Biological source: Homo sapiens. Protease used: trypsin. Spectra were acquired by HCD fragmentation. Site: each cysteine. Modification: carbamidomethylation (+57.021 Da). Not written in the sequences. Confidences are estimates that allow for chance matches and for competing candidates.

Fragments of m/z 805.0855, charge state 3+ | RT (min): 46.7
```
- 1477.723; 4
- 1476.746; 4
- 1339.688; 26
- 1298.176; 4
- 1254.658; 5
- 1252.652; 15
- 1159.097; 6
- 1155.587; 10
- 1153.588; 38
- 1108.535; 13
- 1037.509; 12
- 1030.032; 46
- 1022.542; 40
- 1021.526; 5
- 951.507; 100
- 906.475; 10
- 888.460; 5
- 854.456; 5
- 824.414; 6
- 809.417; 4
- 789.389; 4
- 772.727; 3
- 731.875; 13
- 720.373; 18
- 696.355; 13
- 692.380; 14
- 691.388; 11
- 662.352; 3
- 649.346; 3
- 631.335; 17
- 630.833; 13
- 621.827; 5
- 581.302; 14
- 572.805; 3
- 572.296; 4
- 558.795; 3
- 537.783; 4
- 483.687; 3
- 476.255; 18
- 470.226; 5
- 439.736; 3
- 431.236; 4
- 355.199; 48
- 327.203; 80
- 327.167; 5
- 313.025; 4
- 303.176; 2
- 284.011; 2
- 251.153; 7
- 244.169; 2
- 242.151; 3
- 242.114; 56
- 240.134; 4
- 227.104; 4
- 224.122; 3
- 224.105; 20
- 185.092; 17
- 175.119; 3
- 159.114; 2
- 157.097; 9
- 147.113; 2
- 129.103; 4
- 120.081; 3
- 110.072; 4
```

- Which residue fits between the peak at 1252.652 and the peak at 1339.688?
  A difference of 87.036 is observed; it matches serine (S), residue mass 87.032.

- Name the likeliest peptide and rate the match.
  PSGIPEKDLHSVMAPYFLQQR
Reliability: 99%
Next best: none

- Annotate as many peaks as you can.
  110.072: imm H
120.081: imm F
157.097: a2
175.119: y1
185.092: b2
224.105: b3-18
227.104: internal-PE
242.114: b3
242.151: internal-LQ
251.153: internal-LH
303.176: y2
327.203: a4
355.199: b4
431.236: y3
470.226: internal-PEKD
476.255: y7^2+
537.783: b10^2+
572.296: b11-18^2+
581.302: b6
621.827: b12-18^2+
630.833: b12^2+
631.335: b12^2+ isotope
691.388: y5
696.355: b13^2+
720.373: internal-PEKDLH
731.875: b14^2+
824.414: b8
854.456: y6
951.507: y7
1021.526: y17-17^2+
1022.542: y8
1030.032: y17^2+
1153.588: y9
1252.652: y10
1339.688: y11
1476.746: y12

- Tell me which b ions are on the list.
  b2, b3, b4, b6, b8, b10, b12, b13 and b14.

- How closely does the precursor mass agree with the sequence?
  The m/z should be 805.0826 in theory, so the error is +3.6 ppm.